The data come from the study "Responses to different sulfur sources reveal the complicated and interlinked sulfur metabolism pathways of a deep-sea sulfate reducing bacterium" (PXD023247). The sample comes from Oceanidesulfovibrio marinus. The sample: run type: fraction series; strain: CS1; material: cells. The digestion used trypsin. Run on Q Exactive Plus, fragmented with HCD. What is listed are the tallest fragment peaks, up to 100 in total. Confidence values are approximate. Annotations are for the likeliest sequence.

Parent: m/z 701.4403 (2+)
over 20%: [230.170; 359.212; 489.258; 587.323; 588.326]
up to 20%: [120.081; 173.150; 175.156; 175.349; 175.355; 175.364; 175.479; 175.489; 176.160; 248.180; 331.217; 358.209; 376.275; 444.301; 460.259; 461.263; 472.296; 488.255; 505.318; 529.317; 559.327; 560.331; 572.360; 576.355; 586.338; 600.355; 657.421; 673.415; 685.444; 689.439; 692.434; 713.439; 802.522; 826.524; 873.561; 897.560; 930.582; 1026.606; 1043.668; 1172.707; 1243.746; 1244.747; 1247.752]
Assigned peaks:
  376.275 y1+ +K[+229.1629]
  505.318 y2+ +E
  576.355 y3+ +A
  689.439 y4+ +I
  802.522 y5+ +L
  873.561 y6+ +A
  930.582 y7+ +G
  1043.668 y8+ +I
  359.212 b1+ +[+229.1629]-E
  472.296 b2+ +I
  529.317 b3+ +G
  600.355 b4+ +A
  713.439 b5+ +L
  826.524 b6+ +I
  897.560 b7+ +A
  1026.606 b8+ +E
  559.327 y3-NH3+
  331.217 a1+
  444.301 a2+
  572.360 a4+
  685.444 a5+
  692.434 parent-H2O++
  230.170 intact tag
Sequence: [+229.1629]-EIGALIAEK[+229.1629]
Estimated confidence: 99%
Modified residues: a TMT 6/10/11-plex tag on the N-terminus and a TMT 6/10/11-plex tag on K9; Formula: C58[13C]8H114N12[15N]2O18; Mass error: +1.1 ppm; Explained intensity: 43%; Bond coverage: 8 of 8; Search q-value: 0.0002; Protein match: DNA-directed RNA polymerase subunit beta (rpoB, A0ABX6NLD5); Residues: 1142-1150; Taxon: Oceanidesulfovibrio marinus; Measured neutral mass: 1400.866 Da; Order not fixed by the main ion series: none